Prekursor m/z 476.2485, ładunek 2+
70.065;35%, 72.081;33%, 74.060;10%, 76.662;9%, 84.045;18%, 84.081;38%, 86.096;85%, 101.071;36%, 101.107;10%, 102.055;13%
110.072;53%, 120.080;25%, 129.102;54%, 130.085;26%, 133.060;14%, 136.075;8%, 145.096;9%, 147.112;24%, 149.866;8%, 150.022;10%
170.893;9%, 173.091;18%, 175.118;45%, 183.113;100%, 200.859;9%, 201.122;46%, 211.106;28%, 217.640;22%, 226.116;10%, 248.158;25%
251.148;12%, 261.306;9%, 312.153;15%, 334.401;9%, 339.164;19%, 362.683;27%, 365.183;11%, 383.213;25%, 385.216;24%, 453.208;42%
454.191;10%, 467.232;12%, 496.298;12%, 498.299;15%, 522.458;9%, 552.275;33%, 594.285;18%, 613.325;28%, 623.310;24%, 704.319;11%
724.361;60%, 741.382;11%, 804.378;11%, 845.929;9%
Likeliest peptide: (pyro)-QVQDLHTK
Confidence: almost certain
PTMs: cyclisation to pyroglutamate on the N-terminus
Monoisotopic mass: 950.4821 Da
Mass error: +0.3 ppm
Matched intensity: 58%
Taxon: Mus musculus
Measured neutral mass: 950.482 Da
Stretches of unproven order: Q1-V2
Annotated peaks: 147.112 -> y1; 248.158 -> y2; 385.216 -> y3; 498.299 -> y4; 613.325 -> y5; 741.382 -> y6; 211.106 -> b2; 339.164 -> b3; 454.191 -> b4; 129.102 -> y1-H2O; 130.085 -> y1-NH3; 724.361 -> y6-NH3; 362.683 -> y6-NH3^2; 84.045 -> a1; 183.113 -> a2; 251.148 -> int. LH; 72.081 -> Imm-V; 74.060 -> Imm-T; 84.081 -> Imm-K-NH3; 86.096 -> Imm-L/I; 101.071 -> Imm-Q; 101.107 -> Imm-K; 110.072 -> Imm-H

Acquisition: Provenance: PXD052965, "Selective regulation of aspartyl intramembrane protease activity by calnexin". Sample origin: Mus musculus. Conditions of this sample: material: testis; treatment: immunoprecipitation with anti-SPPL2c beads; extract: 0.5% DDM lysate, on-bead tryptic digest. The peptides come from proteins digested with trypsin. Data acquired on Q Exactive HF.